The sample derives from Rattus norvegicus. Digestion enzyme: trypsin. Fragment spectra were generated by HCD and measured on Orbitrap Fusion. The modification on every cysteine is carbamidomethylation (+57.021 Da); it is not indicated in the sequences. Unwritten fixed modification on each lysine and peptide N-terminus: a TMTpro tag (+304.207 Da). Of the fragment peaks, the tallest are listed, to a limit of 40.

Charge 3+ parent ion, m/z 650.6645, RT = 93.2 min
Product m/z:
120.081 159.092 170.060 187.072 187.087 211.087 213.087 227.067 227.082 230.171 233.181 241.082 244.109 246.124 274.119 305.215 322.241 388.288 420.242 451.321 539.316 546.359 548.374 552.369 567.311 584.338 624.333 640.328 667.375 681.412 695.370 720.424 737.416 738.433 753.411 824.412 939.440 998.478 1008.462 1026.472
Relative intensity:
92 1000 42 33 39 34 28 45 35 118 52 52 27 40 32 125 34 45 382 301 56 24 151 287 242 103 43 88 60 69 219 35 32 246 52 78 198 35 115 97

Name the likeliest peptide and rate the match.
{"DFQEDSWGETK": "firm"}

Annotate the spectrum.
120.081 imm(F)
159.092 imm(W)
187.072 int GE
244.109 int WG
246.124 int SW-CO
274.119 int SW
305.215 whole tag
420.242 b1
451.321 y1
539.316 a2
552.369 y2
567.311 b2
667.375 a3
681.412 y3
695.370 b3
720.424 y4-H2O
738.433 y4
824.412 b4
939.440 b5
998.478 a6
1008.462 b6-H2O
1026.472 b6